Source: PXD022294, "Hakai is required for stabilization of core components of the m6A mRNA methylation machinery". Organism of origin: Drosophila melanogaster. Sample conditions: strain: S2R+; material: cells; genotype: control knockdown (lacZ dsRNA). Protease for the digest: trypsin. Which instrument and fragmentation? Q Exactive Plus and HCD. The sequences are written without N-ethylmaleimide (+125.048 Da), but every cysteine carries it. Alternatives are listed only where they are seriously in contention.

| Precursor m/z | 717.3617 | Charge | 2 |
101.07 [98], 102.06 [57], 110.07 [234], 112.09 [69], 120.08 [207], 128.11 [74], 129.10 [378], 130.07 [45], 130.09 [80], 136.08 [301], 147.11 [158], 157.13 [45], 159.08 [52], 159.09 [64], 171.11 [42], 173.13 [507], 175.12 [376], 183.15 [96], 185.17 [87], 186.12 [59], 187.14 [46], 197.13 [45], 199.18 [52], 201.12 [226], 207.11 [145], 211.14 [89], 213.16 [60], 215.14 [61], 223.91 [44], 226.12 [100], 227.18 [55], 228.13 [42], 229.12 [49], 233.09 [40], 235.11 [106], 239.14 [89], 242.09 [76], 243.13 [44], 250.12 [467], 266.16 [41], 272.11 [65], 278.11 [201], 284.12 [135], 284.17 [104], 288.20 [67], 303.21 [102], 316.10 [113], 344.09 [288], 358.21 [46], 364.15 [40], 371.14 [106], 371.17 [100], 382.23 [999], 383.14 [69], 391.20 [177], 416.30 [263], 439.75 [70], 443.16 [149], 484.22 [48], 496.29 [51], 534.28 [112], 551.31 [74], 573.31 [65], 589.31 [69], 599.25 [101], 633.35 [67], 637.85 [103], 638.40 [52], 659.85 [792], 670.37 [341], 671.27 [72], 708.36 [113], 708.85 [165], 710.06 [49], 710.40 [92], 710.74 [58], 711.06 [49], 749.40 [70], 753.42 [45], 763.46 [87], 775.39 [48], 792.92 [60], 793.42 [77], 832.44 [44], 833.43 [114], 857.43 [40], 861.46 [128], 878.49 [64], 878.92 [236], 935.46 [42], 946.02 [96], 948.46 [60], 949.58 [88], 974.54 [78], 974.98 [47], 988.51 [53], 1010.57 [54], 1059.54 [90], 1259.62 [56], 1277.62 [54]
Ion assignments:
175.12: y1 +R
551.31: y4 +GYR
763.46: y6 +LV
382.23: y6^2+
439.75: y7^2+ +D
496.29: y8^2+ +I
659.85: y10^2+ +CV
344.09: b2 +DC
443.16: b3 +V
671.27: b5 +ID
1259.62: b10
534.28: y4-NH3
633.35: y5-NH3
861.46: y7-NH3
974.54: y8-NH3
316.10: a2
708.36: parent-H2O^2+
708.85: parent-NH3^2+
112.09: Imm-R-NH3
136.08: Imm-Y
Candidate: DCVIDLVGYRR
Confidence in the match: 99%
Alternative assignments: nothing close
Theoretical neutral mass: 1432.7133 Da; Error: -3.1 ppm; Share of listed intensity explained: 34%; Backbone bonds with an ion: 7 of 10; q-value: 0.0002; Species: Drosophila melanogaster; Neutral mass: 1432.709 Da; Stretches of unproven order: L6-V7, G8-R10